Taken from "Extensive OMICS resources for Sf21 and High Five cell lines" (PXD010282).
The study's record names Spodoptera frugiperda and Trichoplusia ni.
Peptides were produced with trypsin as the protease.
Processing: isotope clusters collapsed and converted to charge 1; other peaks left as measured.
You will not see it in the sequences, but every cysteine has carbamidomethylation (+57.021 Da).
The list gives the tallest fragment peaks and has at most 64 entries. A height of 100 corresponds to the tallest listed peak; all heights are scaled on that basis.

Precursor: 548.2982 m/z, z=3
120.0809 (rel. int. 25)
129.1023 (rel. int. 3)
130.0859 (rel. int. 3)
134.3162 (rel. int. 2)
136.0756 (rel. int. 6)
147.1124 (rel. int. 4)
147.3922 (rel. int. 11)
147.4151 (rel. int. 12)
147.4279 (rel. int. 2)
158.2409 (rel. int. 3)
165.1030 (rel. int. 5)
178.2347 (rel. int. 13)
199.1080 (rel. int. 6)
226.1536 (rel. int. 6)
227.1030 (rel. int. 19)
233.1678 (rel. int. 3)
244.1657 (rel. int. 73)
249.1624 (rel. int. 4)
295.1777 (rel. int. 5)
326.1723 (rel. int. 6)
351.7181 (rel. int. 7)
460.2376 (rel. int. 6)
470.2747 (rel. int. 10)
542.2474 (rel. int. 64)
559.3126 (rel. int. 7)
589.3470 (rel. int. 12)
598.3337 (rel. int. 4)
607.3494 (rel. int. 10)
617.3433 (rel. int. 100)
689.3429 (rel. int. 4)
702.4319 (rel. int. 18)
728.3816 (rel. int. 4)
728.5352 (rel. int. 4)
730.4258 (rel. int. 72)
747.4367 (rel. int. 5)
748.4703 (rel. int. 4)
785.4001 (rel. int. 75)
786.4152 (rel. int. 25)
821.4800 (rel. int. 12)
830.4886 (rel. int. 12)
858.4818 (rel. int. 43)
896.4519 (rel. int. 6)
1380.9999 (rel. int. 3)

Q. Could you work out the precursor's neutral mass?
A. Using (m/z − 1.00728) × 3, the mass is 1641.873 Da.

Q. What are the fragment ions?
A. 147.1124 = y1; 244.1657 = y2; 460.2376 = y4; 559.3126 = y5; 785.4001 = y7; 786.4152 = y13++; 470.2747 = b4; 617.3433 = b5; 730.4258 = b6; 858.4818 = b7; 129.1023 = y1-H2O; 130.0859 = y1-NH3; 226.1536 = y2-H2O; 896.4519 = y8-NH3; 589.3470 = a5; 702.4319 = a6; 830.4886 = a7; 199.1080 = int. PE-CO; 227.1030 = int. PE; 326.1723 = int. PEV; 542.2474 = int. PEVTD; 120.0809 = Imm-F

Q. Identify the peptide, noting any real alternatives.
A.
  ARELFLQPEVTDPK (99%)